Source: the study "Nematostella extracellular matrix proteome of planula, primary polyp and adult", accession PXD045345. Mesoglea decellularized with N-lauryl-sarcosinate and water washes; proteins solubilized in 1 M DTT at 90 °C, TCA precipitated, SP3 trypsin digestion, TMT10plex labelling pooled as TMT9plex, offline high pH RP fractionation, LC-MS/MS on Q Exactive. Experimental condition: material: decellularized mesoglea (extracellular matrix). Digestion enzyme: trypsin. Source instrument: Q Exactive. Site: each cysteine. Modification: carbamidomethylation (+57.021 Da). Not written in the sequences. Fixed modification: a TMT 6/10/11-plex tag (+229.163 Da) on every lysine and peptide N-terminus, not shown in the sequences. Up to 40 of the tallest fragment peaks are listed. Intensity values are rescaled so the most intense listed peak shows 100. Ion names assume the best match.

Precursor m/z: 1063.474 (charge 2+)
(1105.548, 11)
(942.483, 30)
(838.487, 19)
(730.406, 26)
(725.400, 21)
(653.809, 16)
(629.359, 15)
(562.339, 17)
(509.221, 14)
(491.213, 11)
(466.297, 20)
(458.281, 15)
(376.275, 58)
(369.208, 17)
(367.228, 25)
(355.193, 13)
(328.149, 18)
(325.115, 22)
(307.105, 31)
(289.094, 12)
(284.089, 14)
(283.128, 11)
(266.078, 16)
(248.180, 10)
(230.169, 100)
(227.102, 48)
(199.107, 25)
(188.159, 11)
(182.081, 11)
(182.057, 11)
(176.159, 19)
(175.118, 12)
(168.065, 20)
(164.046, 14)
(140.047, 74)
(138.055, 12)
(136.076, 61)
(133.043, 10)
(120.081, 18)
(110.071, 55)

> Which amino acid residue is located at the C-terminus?
Tyrosine, Y.

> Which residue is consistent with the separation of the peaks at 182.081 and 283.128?
Between the peaks lies a gap of 101.047, matching threonine (T), for which the residue mass is 101.048.

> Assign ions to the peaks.
182.081 → y1
283.128 → y2
509.221 → y4
367.228 → b1
466.297 → b2
629.359 → b3
730.406 → b4
942.483 → b6
1105.548 → b7
491.213 → y4-H2O
328.149 → PET internal
110.071 → imm H
136.076 → imm Y
230.169 → whole tag

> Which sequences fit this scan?
HVYTPDYMSYMPETY
Confidence: 99%
Alternative assignments: nothing close